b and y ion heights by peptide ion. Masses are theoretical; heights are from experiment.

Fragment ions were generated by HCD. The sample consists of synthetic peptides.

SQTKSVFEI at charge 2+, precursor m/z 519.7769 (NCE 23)
907.45 / 100 (b8)
132.10 / 81 (y1)
823.46 / 73 (y7)
778.41 / 56 (b7)
216.10 / 54 (b2)
454.23 / 43 (b8++)
631.34 / 24 (b6)
261.14 / 19 (y2)
722.41 / 11 (y6)
408.21 / 10 (y3)
317.15 / 6 (b3)
389.71 / 5 (b7++)
532.27 / 2 (b5)
594.31 / 2 (y5)
476.26 / 2 (y8++)

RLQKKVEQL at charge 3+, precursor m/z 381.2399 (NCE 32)
526.35 / 100 (b4)
398.25 / 76 (b3)
132.10 / 75 (y1)
377.26 / 67 (b6++)
270.19 / 58 (b2)
654.44 / 43 (b5)
441.78 / 39 (b7++)
505.81 / 38 (b8++)
327.72 / 38 (b5++)

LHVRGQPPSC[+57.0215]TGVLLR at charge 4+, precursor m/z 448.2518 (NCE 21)
401.29 / 100 (y3)
557.38 / 62 (y5)
645.82 / 49 (b12++)
500.36 / 36 (y4)
486.77 / 30 (b9++)
288.20 / 22 (y2)
566.79 / 21 (b10++)
658.42 / 16 (y6)
691.40 / 14 (b6)
394.73 / 10 (b7++)
201.15 / 9 (y3++)
695.36 / 8 (b13++)
443.26 / 7 (b8++)
617.31 / 7 (b11++)
175.12 / 6 (y1)
251.15 / 5 (b2)
250.68 / 5 (y4++)
346.20 / 5 (b6++)
329.72 / 4 (y6++)
324.85 / 3 (b9+++)
409.73 / 2 (y7++)
430.88 / 2 (b12+++)
279.19 / 1 (y5++)
550.30 / 1 (y10++)
350.22 / 1 (b3)
463.91 / 1 (b13+++)
411.88 / 1 (b11+++)
295.84 / 1 (b8+++)
972.54 / 1 (b9)
818.46 / 1 (y7)
788.45 / 1 (b7)

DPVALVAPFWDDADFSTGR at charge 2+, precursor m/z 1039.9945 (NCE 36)
383.19 / 100 (b4)
1413.61 / 80 (y12)
496.28 / 65 (b5)
567.29 / 61 (y5)
312.16 / 53 (b3)
1484.64 / 46 (y13)
753.35 / 44 (y7)
868.38 / 36 (y8)
595.34 / 23 (b6)
213.09 / 17 (b2)
1583.71 / 17 (y14)
175.12 / 15 (y1)
1169.49 / 14 (y10)
1316.55 / 6 (y11)
1696.80 / 6 (y15)
420.22 / 5 (y4)
682.32 / 5 (y6)

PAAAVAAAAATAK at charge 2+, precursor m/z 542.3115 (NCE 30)
311.17 / 100 (b4)
674.38 / 96 (y8)
240.13 / 88 (b3)
169.10 / 83 (b2)
915.53 / 56 (y11)
773.45 / 50 (y9)
603.35 / 39 (y7)
410.24 / 36 (b5)
844.49 / 36 (y10)
986.56 / 29 (y12)
532.31 / 19 (y6)
147.11 / 17 (y1)
319.20 / 14 (y3)
481.28 / 14 (b6)
461.27 / 12 (y5)
390.23 / 10 (y4)
218.15 / 9 (y2)
552.31 / 7 (b7)
623.35 / 3 (b8)
694.39 / 3 (b9)

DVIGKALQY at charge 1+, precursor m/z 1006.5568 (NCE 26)
697.42 / 100 (b7)
584.34 / 93 (b6)
825.48 / 79 (b8)
679.38 / 47 (y6)
513.30 / 25 (b5)
792.46 / 24 (y7)
385.21 / 17 (b4)
328.19 / 16 (b3)
622.36 / 16 (y5)
215.10 / 13 (b2)
891.53 / 8 (y8)
494.26 / 3 (y4)
310.14 / 3 (y2)

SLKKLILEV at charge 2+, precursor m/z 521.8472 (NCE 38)
118.09 / 100 (y1)
683.48 / 66 (b6)
201.12 / 59 (b2)
570.40 / 48 (b5)
247.13 / 32 (y2)
842.57 / 25 (y7)
457.31 / 22 (b4)
796.57 / 21 (b7)

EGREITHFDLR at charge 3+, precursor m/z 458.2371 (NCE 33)
288.20 / 100 (y2)
550.30 / 52 (y4)
543.25 / 31 (b9++)
686.35 / 26 (b6)
344.18 / 25 (y5++)
175.12 / 23 (y1)
687.36 / 19 (y5)
403.23 / 16 (y3)
412.21 / 16 (b7++)
585.30 / 14 (b5)
187.07 / 8 (b2)
472.22 / 8 (b4)
394.71 / 8 (y6++)
485.74 / 4 (b8++)
823.41 / 4 (b7)
788.40 / 3 (y6)
451.25 / 3 (y7++)
599.80 / 2 (b10++)
343.17 / 2 (b3)
275.65 / 1 (y4++)

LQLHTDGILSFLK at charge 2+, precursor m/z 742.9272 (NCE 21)
622.36 / 100 (y11++)
242.15 / 55 (b2)
993.56 / 44 (y9)
565.81 / 42 (y10++)
1130.62 / 37 (y10)
492.29 / 34 (b4)
1243.70 / 29 (y11)
355.23 / 24 (b3)
777.49 / 19 (y7)
686.39 / 18 (y12++)
593.34 / 17 (b5)
494.30 / 17 (y4)
708.37 / 17 (b6)
892.51 / 16 (y8)
147.11 / 14 (y1)
260.20 / 14 (y2)
991.56 / 13 (b9)
607.38 / 12 (y5)
1338.74 / 12 (b12)
407.27 / 9 (y3)
878.47 / 9 (b8)
1225.66 / 7 (b11)
669.87 / 6 (b12++)
1078.59 / 6 (b10)
539.80 / 4 (b10++)
765.39 / 2 (b7)

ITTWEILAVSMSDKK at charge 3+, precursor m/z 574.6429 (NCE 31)
695.34 / 100 (y6)
754.39 / 91 (y13++)
865.44 / 85 (y8)
147.11 / 79 (y1)
978.53 / 70 (y9)
215.14 / 69 (b2)
804.92 / 68 (y14++)
794.41 / 49 (y7)
703.87 / 44 (y12++)
275.21 / 36 (y2)
546.31 / 32 (y10++)
1220.66 / 31 (y11)
610.83 / 30 (y11++)
1091.61 / 25 (y10)
477.27 / 24 (y4)
631.31 / 21 (b5)
608.31 / 20 (y5)
489.77 / 18 (y9++)
397.71 / 15 (y7++)

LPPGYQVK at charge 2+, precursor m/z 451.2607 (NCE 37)
691.38 / 100 (y6)
346.19 / 27 (y6++)
394.72 / 23 (y7++)
594.32 / 21 (y5)
211.14 / 12 (b2)
147.11 / 10 (y1)
537.30 / 9 (y4)
788.43 / 9 (y7)
246.18 / 8 (y2)
374.24 / 7 (y3)

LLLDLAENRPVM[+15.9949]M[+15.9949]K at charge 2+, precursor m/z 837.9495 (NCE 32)
227.18 / 100 (b2)
455.29 / 51 (b4)
1107.53 / 34 (y9)
724.87 / 31 (y12++)
1335.64 / 21 (y11)
1038.59 / 19 (b9)
907.45 / 17 (y7)
1036.49 / 16 (y8)
1448.72 / 15 (y12)
1220.61 / 14 (y10)
340.26 / 14 (b3)
781.41 / 13 (y13++)
441.18 / 13 (y3)
668.32 / 13 (y11++)
610.81 / 12 (y10++)
294.15 / 11 (y2)
637.30 / 10 (y5)
147.11 / 10 (y1)
1234.72 / 8 (b11)
793.41 / 7 (y6)
1381.75 / 5 (b12)
768.45 / 5 (b7)